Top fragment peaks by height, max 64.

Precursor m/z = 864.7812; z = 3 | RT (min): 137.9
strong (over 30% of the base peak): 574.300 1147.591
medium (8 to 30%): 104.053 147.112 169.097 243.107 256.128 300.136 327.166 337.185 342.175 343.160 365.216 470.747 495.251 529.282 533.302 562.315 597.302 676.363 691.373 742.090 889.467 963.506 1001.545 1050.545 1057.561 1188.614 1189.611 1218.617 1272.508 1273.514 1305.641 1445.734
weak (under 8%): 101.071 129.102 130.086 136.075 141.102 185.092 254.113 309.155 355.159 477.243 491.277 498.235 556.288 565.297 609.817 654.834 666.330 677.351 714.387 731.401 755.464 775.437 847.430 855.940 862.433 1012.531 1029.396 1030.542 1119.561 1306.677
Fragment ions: 147.112 -> y1, 491.277 -> y5, 562.315 -> y6, 676.363 -> y7, 775.437 -> y8, 963.506 -> y10, 1050.545 -> y11, 1147.591 -> y12, 574.300 -> y12 2+, 1218.617 -> y13, 609.817 -> y13 2+, 1305.641 -> y14, 256.128 -> b3, 327.166 -> b4, 495.251 -> b6, 691.373 -> b8, 889.467 -> b10, 1057.561 -> b12, 1188.614 -> b13, 1445.734 -> b16, 129.102 -> y1-H2O, 130.086 -> y1-NH3, 565.297 -> y12-H2O 2+, 309.155 -> b4-H2O, 477.243 -> b6-H2O, 141.102 -> int. AP-CO, 169.097 -> int. AP, 185.092 -> int. PS, 300.136 -> int. PAM, 337.185 -> int. APAP, 343.160 -> int. SAPS, 365.216 -> int. PAPV, 498.235 -> int. PTPAM, 533.302 -> int. PAPAPV, 597.302 -> int. PTPAMV, 104.053 -> immonium M, 1189.611 -> b13 iso1
Putative IDs:
1. SAPAPAPVPTPAMVSAPSSTVNASASVK [99%]
PTMs: none | Precursor error: -1.8 ppm | Intensity explained: 77% | Bond coverage: 17 of 27 | Organism: Homo sapiens

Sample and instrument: Sample source (organism): Homo sapiens. Fragmentation by HCD.